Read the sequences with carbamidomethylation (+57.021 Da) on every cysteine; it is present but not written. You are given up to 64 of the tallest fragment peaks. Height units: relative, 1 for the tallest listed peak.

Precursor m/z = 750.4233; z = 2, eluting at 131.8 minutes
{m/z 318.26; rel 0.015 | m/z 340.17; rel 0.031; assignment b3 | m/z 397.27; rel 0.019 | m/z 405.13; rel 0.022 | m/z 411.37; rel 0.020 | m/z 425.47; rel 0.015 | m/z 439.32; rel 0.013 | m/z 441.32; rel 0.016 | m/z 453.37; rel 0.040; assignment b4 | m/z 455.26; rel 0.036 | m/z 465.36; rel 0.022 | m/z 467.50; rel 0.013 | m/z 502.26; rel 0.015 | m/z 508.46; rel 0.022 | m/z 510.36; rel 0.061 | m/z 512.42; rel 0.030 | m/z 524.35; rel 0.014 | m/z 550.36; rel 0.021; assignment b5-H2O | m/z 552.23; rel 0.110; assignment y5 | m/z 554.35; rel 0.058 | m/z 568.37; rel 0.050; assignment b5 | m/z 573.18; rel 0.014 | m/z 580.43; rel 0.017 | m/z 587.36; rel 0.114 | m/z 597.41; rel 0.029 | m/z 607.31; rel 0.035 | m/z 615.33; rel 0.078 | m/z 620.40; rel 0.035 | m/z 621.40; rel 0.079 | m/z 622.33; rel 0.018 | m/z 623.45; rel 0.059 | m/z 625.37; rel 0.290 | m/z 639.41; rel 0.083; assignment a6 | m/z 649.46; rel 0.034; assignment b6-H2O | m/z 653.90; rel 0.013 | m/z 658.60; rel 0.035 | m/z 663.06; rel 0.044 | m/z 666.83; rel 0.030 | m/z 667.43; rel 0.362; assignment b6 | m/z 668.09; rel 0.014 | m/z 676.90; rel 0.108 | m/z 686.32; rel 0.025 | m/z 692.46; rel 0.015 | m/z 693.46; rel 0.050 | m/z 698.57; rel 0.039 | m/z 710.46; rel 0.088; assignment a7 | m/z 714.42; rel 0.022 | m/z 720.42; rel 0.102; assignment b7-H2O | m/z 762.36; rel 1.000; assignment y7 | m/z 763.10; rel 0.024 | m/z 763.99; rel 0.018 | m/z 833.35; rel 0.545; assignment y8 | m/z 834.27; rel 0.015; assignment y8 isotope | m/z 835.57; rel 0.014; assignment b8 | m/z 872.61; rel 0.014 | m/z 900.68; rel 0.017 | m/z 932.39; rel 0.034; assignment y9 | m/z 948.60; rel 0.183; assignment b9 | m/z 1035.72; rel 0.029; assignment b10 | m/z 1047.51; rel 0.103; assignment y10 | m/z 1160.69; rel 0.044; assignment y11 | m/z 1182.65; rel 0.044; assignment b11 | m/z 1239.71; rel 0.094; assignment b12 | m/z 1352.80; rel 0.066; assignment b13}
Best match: LLLLDVAPLSM(+15.99)GIE - almost certain, 99%
Modifications: oxidation on M11 | Formula: C68H118N14O21S | Monoisotopic mass: 1498.8317 Da | Precursor error: +0.3 ppm | Bond coverage: 11 of 13 | From protein: Probable heat shock protein ssa2 (ssa2, O59855) | Position in protein: 389-402 | Protein's organism: Schizosaccharomyces pombe | Measured neutral mass: 1498.832 Da | Termini: one end was not made by the enzyme | Residues the ladder does not order: none

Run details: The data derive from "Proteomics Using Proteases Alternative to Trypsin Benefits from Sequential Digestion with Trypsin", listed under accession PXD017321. Material from Schizosaccharomyces pombe OY26 was analysed. Sample details: strain: oy26; material: whole cell lysate; extract: in-gel digest with GluC. Proteolysis: Glu-C. Recorded with CID fragmentation (instrument: LTQ Orbitrap Elite). MS2 resolution: low (0.5 m/z tolerance).